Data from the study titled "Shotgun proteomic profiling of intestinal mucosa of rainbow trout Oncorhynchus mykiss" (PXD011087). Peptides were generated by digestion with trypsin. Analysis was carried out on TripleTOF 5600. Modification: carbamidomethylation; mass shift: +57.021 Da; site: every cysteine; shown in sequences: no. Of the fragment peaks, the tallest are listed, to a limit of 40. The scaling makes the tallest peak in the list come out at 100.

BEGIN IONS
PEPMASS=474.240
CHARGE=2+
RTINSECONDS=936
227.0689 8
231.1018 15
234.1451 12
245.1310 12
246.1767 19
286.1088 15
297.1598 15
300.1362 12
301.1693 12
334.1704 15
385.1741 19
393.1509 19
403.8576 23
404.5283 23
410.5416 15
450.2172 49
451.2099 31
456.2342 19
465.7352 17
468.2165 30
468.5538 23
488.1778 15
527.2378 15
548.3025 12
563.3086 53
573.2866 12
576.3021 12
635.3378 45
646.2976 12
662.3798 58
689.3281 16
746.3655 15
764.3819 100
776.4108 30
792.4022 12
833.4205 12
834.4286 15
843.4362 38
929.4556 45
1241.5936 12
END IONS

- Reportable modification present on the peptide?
  None.

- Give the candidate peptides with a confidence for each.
    NGNVIESSK | 99%

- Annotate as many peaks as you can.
  234.1451 = y2 | 450.2172 = y4 | 465.7352 = precursor-17^2 | 563.3086 = y5 | 662.3798 = y6 | 776.4108 = y7 | 833.4205 = y8

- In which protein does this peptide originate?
  Basigin (bsg, A0A8C7VNB4), residues 176 to 184; number of other genes with the same peptide: 1.

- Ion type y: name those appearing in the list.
  y2, y4, y5, y6, y7 and y8.

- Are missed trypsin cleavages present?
  The peptide contains none.